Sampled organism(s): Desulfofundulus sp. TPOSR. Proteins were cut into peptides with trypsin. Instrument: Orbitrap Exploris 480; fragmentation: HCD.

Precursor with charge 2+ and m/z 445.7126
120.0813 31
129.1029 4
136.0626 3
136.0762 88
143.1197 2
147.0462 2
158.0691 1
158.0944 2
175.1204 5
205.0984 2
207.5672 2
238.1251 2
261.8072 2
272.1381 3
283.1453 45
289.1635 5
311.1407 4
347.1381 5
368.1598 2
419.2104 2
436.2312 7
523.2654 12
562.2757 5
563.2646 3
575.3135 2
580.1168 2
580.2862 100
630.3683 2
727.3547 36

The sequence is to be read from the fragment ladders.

A precursor at m/z 445.7126 with charge 2+ means a neutral mass of 889.411 Da.

y series from the C-terminal end, starting value H2O + H+ (19.018):
y1 175.1204: +156.1026 = R
y 289.1635: +114.0431 = tentatively N, or G + G
y 436.2312: +147.0677 = F
y 523.2654: +87.0342 = S
y 580.2862: +57.0208 = G
y 727.3547: +147.0685 = F
Step from the last y ion to MH+: 163.06 = Y

Beginning at a proton (1.007), read the b ions from the N-terminus:
b2 311.1407: +310.1334 = a mass that would fit F + Y
b3 368.1598: +57.0191 = G

Result: YFGSF{114.0431}R, incomplete where a mass is shown.

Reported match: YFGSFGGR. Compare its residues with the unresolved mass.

GG accounts for the 114.0431 gap (calc. 114.043).
Total: 889.408 Da calculated, 889.411 Da from the precursor.

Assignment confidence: 0.99
Matched peaks:
| m/z | ion |
|---|---|
| 580.2862 | y6+ |
| 136.0762 | Imm-Y |
| 283.1453 | a2+ |
| 727.3547 | y7+ |
| 120.0813 | Imm-F |
| 523.2654 | y5+ |
| 436.2312 | y4+ |
| 289.1635 | y3+ |
| 562.2757 | y6-H2O+ |
| 175.1204 | y1+ |
| 311.1407 | b2+ |
| 563.2646 | y6-NH3+ |
| 272.1381 | y3-NH3+ |
| 205.0984 | FG internal |
| 158.0944 | y1-NH3+ |
| 368.1598 | b3+ |
| 419.2104 | y4-NH3+ |